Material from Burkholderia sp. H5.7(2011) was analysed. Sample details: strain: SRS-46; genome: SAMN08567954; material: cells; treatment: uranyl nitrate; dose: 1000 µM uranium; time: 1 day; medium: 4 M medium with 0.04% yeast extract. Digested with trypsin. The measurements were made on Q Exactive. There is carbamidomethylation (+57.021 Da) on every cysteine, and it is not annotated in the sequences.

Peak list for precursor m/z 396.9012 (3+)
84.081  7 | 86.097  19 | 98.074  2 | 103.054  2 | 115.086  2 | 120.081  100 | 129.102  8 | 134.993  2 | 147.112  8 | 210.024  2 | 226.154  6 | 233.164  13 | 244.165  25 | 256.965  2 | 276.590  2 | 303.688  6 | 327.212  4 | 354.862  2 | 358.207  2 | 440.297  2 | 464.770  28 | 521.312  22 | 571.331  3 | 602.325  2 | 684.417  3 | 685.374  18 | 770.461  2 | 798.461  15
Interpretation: FLGRLPFNPK (confidence 0.99)
Mods: none
Elemental formula: C58H89N15O12
Monoisotopic mass: 1187.6815 Da
Backbone bonds with an ion: 7 of 9
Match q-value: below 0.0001
Order not fixed by the main ion series: G3-L5
Interpreted peaks: 84.081 [imm. K-NH3], 86.097 [imm. L/I], 120.081 [imm. F], 129.102 [y1-H2O], 147.112 [y1], 226.154 [y2-H2O], 233.164 [a2], 244.165 [y2], 327.212 [int LGR], 358.207 [y3], 440.297 [int LGRL], 464.770 [y8++], 521.312 [y9++], 602.325 [y5], 684.417 [b6]